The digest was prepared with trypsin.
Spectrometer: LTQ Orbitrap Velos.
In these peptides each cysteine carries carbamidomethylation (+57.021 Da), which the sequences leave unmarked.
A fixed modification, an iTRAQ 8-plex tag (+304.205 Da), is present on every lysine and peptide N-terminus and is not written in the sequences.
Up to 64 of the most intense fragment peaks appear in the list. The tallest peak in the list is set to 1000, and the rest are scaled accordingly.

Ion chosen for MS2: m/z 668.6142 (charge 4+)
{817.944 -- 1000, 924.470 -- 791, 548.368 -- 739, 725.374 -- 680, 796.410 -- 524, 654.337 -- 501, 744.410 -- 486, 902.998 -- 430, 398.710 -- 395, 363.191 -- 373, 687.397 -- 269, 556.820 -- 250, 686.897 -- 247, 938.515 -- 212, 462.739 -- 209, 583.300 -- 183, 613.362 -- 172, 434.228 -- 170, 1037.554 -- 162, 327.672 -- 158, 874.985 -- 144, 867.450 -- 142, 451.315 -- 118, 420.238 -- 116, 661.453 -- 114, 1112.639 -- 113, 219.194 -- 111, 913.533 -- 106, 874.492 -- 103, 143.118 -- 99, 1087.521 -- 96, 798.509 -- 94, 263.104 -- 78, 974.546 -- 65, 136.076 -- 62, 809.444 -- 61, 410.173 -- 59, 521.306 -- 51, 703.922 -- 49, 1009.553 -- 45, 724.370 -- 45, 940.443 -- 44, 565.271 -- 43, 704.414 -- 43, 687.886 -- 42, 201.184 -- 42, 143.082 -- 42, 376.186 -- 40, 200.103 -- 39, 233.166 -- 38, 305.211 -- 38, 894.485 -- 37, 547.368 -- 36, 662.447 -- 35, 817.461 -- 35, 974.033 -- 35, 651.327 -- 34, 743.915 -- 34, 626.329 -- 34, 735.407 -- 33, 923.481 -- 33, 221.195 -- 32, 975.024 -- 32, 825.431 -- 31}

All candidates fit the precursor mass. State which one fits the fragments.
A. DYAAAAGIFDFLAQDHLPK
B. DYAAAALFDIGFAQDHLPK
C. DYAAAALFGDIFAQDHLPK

A fits best. Match counts for b and y ions: 25 for A, 18 for B and 20 for C.

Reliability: 99%
Peak assignments: 136.076 is imm(Y), 143.082 is internal-AA, 200.103 is internal-AQ, 263.104 is internal-FD, 305.211 is whole tag, 376.186 is internal-IFD, 410.173 is internal-FDF, 420.238 is b(1), 451.315 is y(1), 521.306 is y(6)++, 548.368 is y(2), 556.820 is y(7)++, 583.300 is b(2), 613.362 is y(8)++, 654.337 is b(3), 661.453 is y(3), 686.897 is y(9)++, 687.397 is y(9)++ iso1, 725.374 is b(4), 735.407 is y(10)-H2O++, 744.410 is y(10)++, 796.410 is b(5), 798.509 is y(4), 817.944 is y(11)++, 867.450 is b(6), 874.492 is y(12)++, 894.485 is y(13)-NH3++, 902.998 is y(13)++, 913.533 is y(5), 924.470 is b(7), 938.515 is y(14)++, 974.033 is y(15)++, 1009.553 is y(16)++, 1037.554 is b(8), 1112.639 is y(7)